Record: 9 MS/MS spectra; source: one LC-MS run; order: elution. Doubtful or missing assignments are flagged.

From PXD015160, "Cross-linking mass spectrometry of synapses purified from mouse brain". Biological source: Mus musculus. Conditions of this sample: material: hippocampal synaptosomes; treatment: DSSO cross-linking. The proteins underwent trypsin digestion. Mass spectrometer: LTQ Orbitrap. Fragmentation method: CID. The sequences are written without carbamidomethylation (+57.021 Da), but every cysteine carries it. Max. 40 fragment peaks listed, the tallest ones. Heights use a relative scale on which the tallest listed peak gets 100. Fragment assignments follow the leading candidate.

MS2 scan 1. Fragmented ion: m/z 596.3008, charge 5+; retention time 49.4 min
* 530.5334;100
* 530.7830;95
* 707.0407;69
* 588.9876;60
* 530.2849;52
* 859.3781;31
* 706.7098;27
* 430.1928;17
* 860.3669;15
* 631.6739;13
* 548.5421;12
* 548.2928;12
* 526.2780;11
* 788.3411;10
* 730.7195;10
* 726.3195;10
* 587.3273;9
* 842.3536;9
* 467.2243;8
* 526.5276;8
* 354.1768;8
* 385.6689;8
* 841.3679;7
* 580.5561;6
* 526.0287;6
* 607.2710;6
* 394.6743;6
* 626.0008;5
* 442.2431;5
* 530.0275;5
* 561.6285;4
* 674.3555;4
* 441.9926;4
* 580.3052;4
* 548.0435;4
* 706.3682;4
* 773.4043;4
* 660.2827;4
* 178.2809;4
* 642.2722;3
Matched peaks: 587.3273 y(11) 2+; 588.9876 y(17) 3+; 707.0407 y(20) 3+; 730.7195 y(21) 3+; 773.4043 y(22) 3+; 660.2827 b(6); 788.3411 b(7); 859.3781 b(8); 530.2849 y(10)-NH3 2+; 642.2722 b(6)-H2O; 841.3679 b(8)-H2O; 842.3536 b(8)-NH3
Rank 1: QELDSSQAPQQ[Deamidated]PGKPPDPGRPPQHGLSK
Match confidence: 0.30
Could also be: QELDSSQAPQ[Deamidated]QPGKPPDPGRPPQHGLSK (0.25); other (0.45)
The fragments leave the site open.
Measured neutral mass: 2976.468 Da

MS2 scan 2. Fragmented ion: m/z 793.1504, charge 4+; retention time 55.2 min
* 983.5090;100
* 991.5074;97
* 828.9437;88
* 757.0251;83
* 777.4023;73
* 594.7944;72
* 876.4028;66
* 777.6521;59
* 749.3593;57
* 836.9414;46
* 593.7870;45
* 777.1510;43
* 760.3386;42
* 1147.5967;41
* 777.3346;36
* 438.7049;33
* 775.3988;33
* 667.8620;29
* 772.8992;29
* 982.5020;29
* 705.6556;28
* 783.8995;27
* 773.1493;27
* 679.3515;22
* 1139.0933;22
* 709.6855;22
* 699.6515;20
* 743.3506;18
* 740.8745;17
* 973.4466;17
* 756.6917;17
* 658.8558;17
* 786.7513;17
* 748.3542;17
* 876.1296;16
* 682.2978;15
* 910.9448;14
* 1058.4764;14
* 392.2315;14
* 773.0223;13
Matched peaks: 682.2978 y(6); 876.4028 y(8); 438.7049 y(8) 2+; 594.7944 y(11) 2+; 749.3593 y(14) 2+; 667.8620 b(13) 2+; 836.9414 b(16) 2+; 991.5074 b(19) 2+; 1147.5967 b(22) 2+; 658.8558 b(13)-H2O 2+; 982.5020 b(19)-H2O 2+; 1139.0933 b(22)-NH3 2+
Rank 1: GRRPTTPAPTPTTP[Oxidation]PQPPDPSKPPP[Oxidation]GPMQH
Match confidence: 0.05
Could also be: GRRPTTPAPTPTTPP[Oxidation]QPPDPSKPPP[Oxidation]GPMQH (0.05); GRRPTTPAPTPTTP[Oxidation]PQPPDPSKPPPGPM[Oxidation]QH (0.05); GRRPTTPAPTPTTPP[Oxidation]QPPDPSKPPPGPM[Oxidation]QH (0.05); other (0.80)
The fragments leave the site open.
Measured neutral mass: 3168.572 Da

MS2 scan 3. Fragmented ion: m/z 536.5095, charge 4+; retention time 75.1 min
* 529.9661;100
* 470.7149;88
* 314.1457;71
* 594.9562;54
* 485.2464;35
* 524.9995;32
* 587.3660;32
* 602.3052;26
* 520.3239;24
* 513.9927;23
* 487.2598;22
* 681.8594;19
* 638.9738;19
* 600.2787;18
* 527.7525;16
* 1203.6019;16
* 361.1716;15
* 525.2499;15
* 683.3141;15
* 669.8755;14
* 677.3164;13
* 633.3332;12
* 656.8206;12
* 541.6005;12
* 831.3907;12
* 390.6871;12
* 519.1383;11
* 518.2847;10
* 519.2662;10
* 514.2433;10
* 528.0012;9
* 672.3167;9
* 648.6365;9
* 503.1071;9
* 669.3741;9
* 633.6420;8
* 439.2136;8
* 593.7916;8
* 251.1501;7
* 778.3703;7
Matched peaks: 600.2787 y(9) 2+; 656.8206 y(10) 2+; 638.9738 y(15) 3+; 677.3164 y(16) 3+; 831.3907 b(7); 470.7149 y(7)-NH3 2+; 439.2136 b(4)-H2O
Rank 1: IDDLQM[Oxidation]VLNQTEDH[Oxidation]RQR
Match confidence: 0.35
Could also be: other (0.65)
Measured neutral mass: 2142.009 Da

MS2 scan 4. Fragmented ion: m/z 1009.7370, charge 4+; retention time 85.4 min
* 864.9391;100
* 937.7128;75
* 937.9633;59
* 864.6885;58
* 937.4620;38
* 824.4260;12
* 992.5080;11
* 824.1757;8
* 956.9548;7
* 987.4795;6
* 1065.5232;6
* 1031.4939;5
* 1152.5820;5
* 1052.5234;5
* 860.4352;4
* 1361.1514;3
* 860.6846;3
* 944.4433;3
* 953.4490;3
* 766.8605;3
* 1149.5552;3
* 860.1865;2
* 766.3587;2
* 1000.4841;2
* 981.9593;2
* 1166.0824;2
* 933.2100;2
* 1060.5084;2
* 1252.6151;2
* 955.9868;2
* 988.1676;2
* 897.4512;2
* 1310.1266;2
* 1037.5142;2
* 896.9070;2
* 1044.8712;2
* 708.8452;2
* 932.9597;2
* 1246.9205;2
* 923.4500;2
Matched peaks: 923.4500 y(16) 2+; 987.4795 y(18) 2+; 1065.5232 y(20) 2+; 1252.6151 y(24) 2+; 1310.1266 y(25) 2+; 708.8452 b(14) 2+; 766.3587 b(15) 2+; 896.9070 b(18) 2+; 953.4490 b(19) 2+; 981.9593 b(20) 2+; 1031.4939 b(21) 2+; 944.4433 b(19)-H2O 2+; 766.8605 b(15) 2+ isotope
Rank 1: AFRSDSHGLGSSLTDSSSLGVGASCRPSSQPIM[Oxidation]SQNLPK isolated at M+1
Match confidence: 0.50
Could also be: other (0.50)
Measured neutral mass: 4034.919 Da (M+1 peak)

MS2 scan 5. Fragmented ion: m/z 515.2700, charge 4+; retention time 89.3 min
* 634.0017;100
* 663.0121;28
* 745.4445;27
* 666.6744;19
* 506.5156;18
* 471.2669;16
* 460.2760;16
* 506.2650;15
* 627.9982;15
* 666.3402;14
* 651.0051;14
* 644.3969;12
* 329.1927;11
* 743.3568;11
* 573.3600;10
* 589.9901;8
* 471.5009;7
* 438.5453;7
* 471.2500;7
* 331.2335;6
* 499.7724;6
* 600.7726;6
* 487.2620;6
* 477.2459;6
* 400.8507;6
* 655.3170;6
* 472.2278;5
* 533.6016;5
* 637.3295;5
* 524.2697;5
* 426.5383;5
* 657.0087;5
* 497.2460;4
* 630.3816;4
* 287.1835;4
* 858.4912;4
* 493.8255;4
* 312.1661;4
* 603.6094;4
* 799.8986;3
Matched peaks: 331.2335 y(3); 460.2760 y(4); 573.3600 y(5); 287.1835 y(5) 2+; 644.3969 y(6); 745.4445 y(7); 634.0017 y(16) 3+; 663.0121 y(17) 3+; 600.7726 b(10) 2+; 400.8507 b(10) 3+; 438.5453 b(11) 3+; 472.2278 b(12) 3+; 743.3568 b(13) 2+; 799.8986 b(14) 2+; 533.6016 b(14) 3+
Rank 1: ASSEVDRQHW[Trp->Kynurenin]ITALELAK
Match confidence: 0.35
Could also be: other (0.65)
Measured neutral mass: 2057.051 Da

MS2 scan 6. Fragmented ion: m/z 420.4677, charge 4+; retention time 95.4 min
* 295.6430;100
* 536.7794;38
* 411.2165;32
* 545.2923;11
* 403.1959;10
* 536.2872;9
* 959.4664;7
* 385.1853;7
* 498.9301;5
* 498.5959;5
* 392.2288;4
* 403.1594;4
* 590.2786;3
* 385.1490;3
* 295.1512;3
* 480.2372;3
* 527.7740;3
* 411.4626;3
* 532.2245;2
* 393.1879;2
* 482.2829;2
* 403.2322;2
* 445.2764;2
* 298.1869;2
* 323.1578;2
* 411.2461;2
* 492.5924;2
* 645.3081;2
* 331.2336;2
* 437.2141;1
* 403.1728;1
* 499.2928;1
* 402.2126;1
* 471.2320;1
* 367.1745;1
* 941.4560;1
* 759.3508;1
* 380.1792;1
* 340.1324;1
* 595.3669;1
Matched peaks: no ion series assigned
Rank 1: no peptide assigned
Measured neutral mass: 1677.842 Da

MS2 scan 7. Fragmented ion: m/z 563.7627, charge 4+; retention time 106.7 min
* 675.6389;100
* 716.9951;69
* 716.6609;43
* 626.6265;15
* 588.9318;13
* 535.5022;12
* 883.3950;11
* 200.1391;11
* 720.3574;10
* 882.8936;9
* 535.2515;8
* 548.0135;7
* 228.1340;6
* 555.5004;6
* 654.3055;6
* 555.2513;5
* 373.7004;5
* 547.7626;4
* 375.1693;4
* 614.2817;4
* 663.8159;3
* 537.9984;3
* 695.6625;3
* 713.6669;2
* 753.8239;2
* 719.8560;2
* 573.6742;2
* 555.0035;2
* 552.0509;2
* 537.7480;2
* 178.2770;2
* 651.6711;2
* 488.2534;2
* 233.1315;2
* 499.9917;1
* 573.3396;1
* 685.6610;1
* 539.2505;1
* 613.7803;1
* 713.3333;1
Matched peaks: 373.7004 y(5) 2+; 882.8936 y(13) 2+; 588.9318 y(13) 3+; 626.6265 y(14) 3+; 675.6389 y(15) 3+; 713.3333 y(16) 3+; 535.2515 y(16) 4+; 228.1340 b(2); 375.1693 b(3); 488.2534 b(4); 753.8239 b(12) 2+; 200.1391 a(2); 547.7626 precursor-CH4SO 4+; 535.5022 y(16) 4+ isotope; 548.0135 precursor-CH4SO 4+ isotope; 713.6669 y(16) 3+ isotope; 883.3950 y(13) 2+ isotope
Rank 1: NIM[Oxidation]IPIFHDMM[Dioxidation]DWEQRK
Match confidence: 0.20
Could also be: NIM[Oxidation]IPIFHDM[Dioxidation]MDWEQRK (0.20); other (0.60)
The fragments leave the site open.
Measured neutral mass: 2251.022 Da

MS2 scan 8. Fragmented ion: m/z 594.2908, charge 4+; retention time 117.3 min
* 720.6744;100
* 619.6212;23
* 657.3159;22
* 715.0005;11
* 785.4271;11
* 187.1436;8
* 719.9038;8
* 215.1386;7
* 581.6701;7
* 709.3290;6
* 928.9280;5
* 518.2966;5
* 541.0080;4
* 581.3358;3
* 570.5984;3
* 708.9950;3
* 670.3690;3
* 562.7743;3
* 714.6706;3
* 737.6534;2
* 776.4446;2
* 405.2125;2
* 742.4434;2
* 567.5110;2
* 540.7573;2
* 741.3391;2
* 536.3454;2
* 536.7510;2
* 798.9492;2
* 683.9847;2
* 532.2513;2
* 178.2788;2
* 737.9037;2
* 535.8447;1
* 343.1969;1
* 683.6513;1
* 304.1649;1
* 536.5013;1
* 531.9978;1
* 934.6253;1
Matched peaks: 562.7743 y(9) 2+; 741.3391 y(12) 2+; 532.2513 y(13) 3+; 570.5984 y(14) 3+; 928.9280 y(15) 2+; 619.6212 y(15) 3+; 657.3159 y(16) 3+; 720.6744 y(17) 3+; 540.7573 y(17) 4+; 215.1386 b(2); 405.2125 b(3); 518.2966 b(4); 187.1436 a(2); 304.1649 int(LW[Trp->Kynurenin]); 541.0080 y(17) 4+ isotope
Rank 1: TLW[Trp->Kynurenin]LFDINQDPEERHDVSR
Match confidence: 0.40
Could also be: other (0.60)
Measured neutral mass: 2373.134 Da

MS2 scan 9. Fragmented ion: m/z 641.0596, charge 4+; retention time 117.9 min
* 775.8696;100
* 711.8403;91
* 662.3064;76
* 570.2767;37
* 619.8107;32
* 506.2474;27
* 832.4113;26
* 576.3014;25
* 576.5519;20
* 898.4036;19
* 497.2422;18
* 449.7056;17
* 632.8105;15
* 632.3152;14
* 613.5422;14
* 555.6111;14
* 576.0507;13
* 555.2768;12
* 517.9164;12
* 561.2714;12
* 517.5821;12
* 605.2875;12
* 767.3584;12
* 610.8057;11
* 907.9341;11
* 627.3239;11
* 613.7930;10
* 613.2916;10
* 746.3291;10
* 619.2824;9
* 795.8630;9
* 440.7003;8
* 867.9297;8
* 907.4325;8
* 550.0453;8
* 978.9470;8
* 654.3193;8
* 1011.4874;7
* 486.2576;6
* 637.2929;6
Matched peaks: 605.2875 y(11) 2+; 662.3064 y(12) 2+; 711.8403 y(13) 2+; 775.8696 y(14) 2+; 517.5821 y(14) 3+; 832.4113 y(15) 2+; 555.2768 y(15) 3+; 867.9297 y(16) 2+; 637.2929 b(6); 898.4036 b(8); 449.7056 b(8) 2+; 1011.4874 b(9); 506.2474 b(9) 2+; 570.2767 b(10) 2+; 619.8107 b(11) 2+; 767.3584 y(14)-NH3 2+; 619.2824 b(6)-H2O; 440.7003 b(8)-H2O 2+; 497.2422 b(9)-H2O 2+; 561.2714 b(10)-H2O 2+; 610.8057 b(11)-H2O 2+; 517.9164 y(14) 3+ isotope; 555.6111 y(15) 3+ isotope
Rank 1: VHDEGVW[Trp->Kynurenin]ALQVNDAFTHVYSGGR
Match confidence: 0.40
Could also be: other (0.60)
Measured neutral mass: 2560.209 Da